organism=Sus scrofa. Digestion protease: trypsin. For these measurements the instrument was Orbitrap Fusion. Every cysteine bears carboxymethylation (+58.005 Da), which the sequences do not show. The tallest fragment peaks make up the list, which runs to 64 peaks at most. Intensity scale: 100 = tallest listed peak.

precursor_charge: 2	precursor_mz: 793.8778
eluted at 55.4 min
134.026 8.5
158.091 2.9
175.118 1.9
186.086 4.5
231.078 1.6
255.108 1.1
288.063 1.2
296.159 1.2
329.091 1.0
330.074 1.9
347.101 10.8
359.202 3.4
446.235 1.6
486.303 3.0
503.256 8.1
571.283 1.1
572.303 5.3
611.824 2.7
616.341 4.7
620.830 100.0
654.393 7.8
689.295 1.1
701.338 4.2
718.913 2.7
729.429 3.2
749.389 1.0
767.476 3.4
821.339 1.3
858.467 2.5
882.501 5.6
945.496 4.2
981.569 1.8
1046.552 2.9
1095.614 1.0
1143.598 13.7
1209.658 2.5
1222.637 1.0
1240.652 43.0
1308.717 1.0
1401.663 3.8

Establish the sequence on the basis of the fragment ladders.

Neutral precursor mass: 1585.741 Da, from m/z 793.8778 at charge 2+.

y ions, from the C-terminus, starting at water plus a proton (19.018):
y1 175.118: +156.100 = R
y3 359.202: +184.084 = maybe P + S; order not shown
y4 446.235: +87.033 = S
y5 503.256: +57.021 = G
y6 616.341: +113.085 = L/I
y7 729.429: +113.088 = L/I
y8 858.467: +129.038 = E
y9 945.496: +87.029 = S
y10 1046.552: +101.056 = T
y11 1143.598: +97.046 = P
y12 1240.652: +97.054 = P
y13 1401.663: +161.011 = C(+58.01)
From the final y ion to the whole peptide (MH+): 185.09 = maybe A + N, or G + Q; order not shown

b-ion ladder, read starting at the N-terminus, from a single proton (1.007):
b2 186.086: +185.079 = maybe A + N, or G + Q; order not shown
b3 347.101: +161.015 = C(+58.01)

Together the steps give [185.079]CPPTSELLGS[184.084]R, with each open stretch written as its mass. L is written for L/I.

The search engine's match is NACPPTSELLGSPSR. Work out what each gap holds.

The gap of 185.079 is NA, calculated 185.080.
The gap of 184.084 is PS, calculated 184.085.
Its calculated mass is 1585.741 Da, and the precursor gives 1585.741.

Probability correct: 99%
Fragment matches: 175.118 (y(1)) | 359.202 (y(3)) | 446.235 (y(4)) | 503.256 (y(5)) | 616.341 (y(6)) | 729.429 (y(7)) | 858.467 (y(8)) | 945.496 (y(9)) | 1046.552 (y(10)) | 1143.598 (y(11)) | 572.303 (y(11)^2) | 1240.652 (y(12)) | 620.830 (y(12)^2) | 1401.663 (y(13)) | 701.338 (y(13)^2) | 186.086 (b(2)) | 347.101 (b(3)) | 1222.637 (y(12)-H2O) | 611.824 (y(12)-H2O^2) | 329.091 (b(3)-H2O) | 330.074 (b(3)-NH3) | 158.091 (a(2)) | 296.159 (internal PPT)